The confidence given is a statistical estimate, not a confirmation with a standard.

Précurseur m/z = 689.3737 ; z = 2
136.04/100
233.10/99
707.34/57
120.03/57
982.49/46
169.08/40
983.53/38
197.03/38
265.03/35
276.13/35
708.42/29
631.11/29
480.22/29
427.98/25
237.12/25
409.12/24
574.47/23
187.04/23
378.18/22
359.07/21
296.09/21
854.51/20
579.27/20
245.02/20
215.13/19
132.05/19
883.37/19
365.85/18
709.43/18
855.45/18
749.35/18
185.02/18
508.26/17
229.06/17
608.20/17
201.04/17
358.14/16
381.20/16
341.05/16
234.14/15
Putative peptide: VPPTIAQFQYTL
Assignment confidence: very strong, 99%
Calculated mass: 1376.7340 Da | Precursor error: -0.8 ppm | Bond coverage: 8 of 11 | Observed mass: 1376.733 Da | Termini: one end was not made by the enzyme | Order not fixed by the main ion series: V1-P2, P3-I5
Labelled peaks: 120.03 = F immonium, 132.05 = y1, 136.04 = Y immonium, 169.08 = a2, 197.03 = b2, 215.13 = y2-H2O, 233.10 = y2, 276.13 = b3-H2O, 378.18 = y3-H2O or b4-NH3, 480.22 = a5, 508.26 = b5, 579.27 = b6, 707.34 = b7, 708.42 = b7 isotope, 854.51 = b8, 982.49 = b9

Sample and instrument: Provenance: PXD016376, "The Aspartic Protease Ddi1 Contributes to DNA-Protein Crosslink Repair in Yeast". Species sampled: Saccharomyces cerevisiae. Sample conditions: material: chromatin fraction. Digestion: trypsin. Recorded with HCD fragmentation (instrument: Orbitrap Fusion). Fragment m/z values are accurate only to about 0.5.